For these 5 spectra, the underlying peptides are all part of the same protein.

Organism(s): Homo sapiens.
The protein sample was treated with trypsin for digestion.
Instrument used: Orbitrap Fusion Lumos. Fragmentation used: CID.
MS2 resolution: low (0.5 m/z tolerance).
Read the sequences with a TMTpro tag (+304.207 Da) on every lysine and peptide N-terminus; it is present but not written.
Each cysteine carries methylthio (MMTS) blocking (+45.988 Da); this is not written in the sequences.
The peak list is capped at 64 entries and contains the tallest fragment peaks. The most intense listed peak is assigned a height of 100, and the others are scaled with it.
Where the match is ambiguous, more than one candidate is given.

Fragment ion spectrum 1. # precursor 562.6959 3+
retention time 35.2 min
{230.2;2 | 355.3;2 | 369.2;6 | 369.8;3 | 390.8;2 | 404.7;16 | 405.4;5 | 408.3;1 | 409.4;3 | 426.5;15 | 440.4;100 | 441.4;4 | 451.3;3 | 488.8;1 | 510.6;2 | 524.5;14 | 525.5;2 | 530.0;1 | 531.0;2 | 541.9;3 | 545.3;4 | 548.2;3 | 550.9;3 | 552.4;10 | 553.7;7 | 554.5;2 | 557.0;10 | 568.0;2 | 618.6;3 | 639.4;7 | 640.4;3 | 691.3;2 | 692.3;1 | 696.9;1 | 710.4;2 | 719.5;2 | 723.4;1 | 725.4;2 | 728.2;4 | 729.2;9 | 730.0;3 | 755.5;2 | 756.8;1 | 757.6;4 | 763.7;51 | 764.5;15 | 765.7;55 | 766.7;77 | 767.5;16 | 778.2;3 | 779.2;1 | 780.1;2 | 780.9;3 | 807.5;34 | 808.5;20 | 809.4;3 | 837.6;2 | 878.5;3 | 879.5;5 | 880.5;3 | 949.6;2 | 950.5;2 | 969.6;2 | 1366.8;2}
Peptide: KAAPASTK, probability 99%
Peak labels: 369.2 = b1(2+); 404.7 = b2(2+) or y5(2+); 451.3 = y1; 524.5 = b5(2+); 552.4 = y2; 557.0 = precursor-H2O(3+); 568.0 = b6(2+); 618.6 = b7(2+); 639.4 = y3; 640.4 = y3 iso1; 710.4 = y4; 807.5 = y5; 878.5 = y6; 879.5 = b3; 880.5 = b3 iso1; 949.6 = y7

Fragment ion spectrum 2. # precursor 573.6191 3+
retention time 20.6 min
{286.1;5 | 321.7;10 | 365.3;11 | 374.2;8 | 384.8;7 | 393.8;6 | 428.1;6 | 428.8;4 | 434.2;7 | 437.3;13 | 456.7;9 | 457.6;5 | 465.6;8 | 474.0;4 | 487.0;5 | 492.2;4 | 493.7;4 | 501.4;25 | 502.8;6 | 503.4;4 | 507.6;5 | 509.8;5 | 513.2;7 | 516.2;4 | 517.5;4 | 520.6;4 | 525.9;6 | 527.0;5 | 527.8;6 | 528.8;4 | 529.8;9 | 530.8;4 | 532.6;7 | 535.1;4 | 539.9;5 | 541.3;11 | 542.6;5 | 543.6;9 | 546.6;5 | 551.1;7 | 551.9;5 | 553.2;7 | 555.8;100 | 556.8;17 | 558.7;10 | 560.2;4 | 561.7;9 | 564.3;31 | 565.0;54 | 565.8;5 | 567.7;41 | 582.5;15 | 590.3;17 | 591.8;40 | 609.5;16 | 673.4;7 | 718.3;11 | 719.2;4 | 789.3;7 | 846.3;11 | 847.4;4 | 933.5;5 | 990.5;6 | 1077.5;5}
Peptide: EHASGSGAQSEAAGR, probability 99%
Peak labels: 321.7 = b3(2+); 365.3 = b4(2+); 374.2 = y4; 434.2 = b1; 437.3 = b6(2+); 456.7 = b7-H2O(2+); 501.4 = b8(2+); 565.0 = b9(2+); 567.7 = precursor-H2O(3+); 590.3 = y6; 673.4 = b11(2+); 718.3 = y7; 719.2 = y7 iso1; 789.3 = y8; 846.3 = y9; 847.4 = y9 iso1; 933.5 = y10; 990.5 = y11; 1077.5 = y12

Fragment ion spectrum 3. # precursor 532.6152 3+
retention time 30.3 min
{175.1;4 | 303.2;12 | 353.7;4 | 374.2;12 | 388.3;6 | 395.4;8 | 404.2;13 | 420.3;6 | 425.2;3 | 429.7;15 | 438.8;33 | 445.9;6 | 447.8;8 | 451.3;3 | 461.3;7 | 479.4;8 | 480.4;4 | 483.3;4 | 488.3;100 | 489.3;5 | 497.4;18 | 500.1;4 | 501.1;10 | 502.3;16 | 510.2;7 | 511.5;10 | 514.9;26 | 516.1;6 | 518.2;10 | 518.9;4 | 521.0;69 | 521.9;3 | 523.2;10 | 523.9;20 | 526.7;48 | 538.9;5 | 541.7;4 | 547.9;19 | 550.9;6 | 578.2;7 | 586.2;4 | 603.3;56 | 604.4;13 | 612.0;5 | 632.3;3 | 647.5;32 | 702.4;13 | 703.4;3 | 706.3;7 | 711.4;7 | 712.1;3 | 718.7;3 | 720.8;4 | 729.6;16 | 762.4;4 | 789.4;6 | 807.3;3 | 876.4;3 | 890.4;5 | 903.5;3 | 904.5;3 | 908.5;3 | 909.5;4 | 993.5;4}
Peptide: DSAQTSVTQAQR, probability 99%
Peak labels: 175.1 = y1; 303.2 = y2; 374.2 = y3; 395.4 = y7(2+); 404.2 = b5(2+); 420.3 = b1; 438.8 = b6-H2O(2+); 445.9 = y8(2+); 447.8 = b6(2+); 488.3 = b7-H2O(2+); 497.4 = b7(2+); 502.3 = y4; 526.7 = precursor-H2O(3+); 547.9 = b8(2+); 578.2 = b3; 603.3 = y5; 604.4 = y5 iso1; 612.0 = b9(2+); 647.5 = b10(2+); 702.4 = y6; 703.4 = y6 iso1; 706.3 = b4; 711.4 = b11(2+); 807.3 = b5; 890.4 = y8; 993.5 = b7

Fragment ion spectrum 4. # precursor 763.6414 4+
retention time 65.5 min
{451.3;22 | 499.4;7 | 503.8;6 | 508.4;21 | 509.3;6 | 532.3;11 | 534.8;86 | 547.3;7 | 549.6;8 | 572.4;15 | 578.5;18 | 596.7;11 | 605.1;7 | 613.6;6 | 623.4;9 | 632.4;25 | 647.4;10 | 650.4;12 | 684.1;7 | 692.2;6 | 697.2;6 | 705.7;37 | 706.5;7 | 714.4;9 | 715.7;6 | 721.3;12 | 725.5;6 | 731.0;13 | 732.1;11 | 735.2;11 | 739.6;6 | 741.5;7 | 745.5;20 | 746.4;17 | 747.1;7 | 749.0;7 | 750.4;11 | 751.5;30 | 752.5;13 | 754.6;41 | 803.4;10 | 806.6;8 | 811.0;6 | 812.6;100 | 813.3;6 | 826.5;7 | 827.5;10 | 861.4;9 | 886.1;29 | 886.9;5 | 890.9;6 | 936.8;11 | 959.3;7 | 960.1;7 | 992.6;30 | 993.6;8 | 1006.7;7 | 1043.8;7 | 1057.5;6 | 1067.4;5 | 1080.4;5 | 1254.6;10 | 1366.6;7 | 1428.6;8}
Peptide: APVPSTCSSTFPEELSPPSHQAK, probability 99%
Peak labels: 451.3 = y1; 534.8 = y7(2+); 572.4 = b3; 578.5 = y8(2+); 632.4 = y3-H2O; 650.4 = y3; 705.7 = b11-H2O(2+); 754.6 = b12-H2O(2+); 803.4 = y12-H2O(2+); 812.6 = y12(2+); 886.1 = y13(2+); 936.8 = y14(2+); 992.6 = b16(2+); 1006.7 = b7; 1428.6 = b11

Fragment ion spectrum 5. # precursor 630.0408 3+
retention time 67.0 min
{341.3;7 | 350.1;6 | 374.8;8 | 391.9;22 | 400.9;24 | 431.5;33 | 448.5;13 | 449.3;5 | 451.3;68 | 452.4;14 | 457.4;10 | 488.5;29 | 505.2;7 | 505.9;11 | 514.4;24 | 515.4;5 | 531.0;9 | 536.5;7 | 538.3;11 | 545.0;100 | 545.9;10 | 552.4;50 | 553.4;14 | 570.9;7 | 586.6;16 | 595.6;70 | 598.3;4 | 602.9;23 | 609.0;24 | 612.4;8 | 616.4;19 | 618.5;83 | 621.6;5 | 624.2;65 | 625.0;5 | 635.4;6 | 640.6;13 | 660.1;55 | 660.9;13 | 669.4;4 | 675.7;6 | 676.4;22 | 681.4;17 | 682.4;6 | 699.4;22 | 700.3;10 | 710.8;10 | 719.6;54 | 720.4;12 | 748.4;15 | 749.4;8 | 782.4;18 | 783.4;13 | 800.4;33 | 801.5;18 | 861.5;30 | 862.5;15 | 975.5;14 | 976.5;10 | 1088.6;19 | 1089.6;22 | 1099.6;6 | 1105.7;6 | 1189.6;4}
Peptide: TTQIINITM[+15.9949]TK, probability 99%
Peak labels: 350.1 = y3(2+); 400.9 = y4(2+); 431.5 = b5(2+); 451.3 = y1; 452.4 = y1 iso1; 457.4 = y5(2+); 488.5 = b6(2+); 514.4 = y6(2+); 545.0 = b7(2+); 552.4 = y2; 553.4 = y2 iso1; 570.9 = y7(2+); 595.6 = b8(2+); 618.5 = y8-H2O(2+); 624.2 = precursor-H2O(3+); 635.4 = b3; 660.1 = b9-H2O(2+); 681.4 = y3-H2O; 699.4 = y3; 700.3 = y3 iso1; 719.6 = b10(2+); 748.4 = b4; 749.4 = b4 iso1; 782.4 = y4-H2O; 800.4 = y4; 801.5 = y4 iso1; 861.5 = b5; 862.5 = b5 iso1; 975.5 = b6; 976.5 = b6 iso1; 1088.6 = b7; 1189.6 = b8

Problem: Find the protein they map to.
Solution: Nuclear mitotic apparatus protein 1 (NUMA1, Q14980).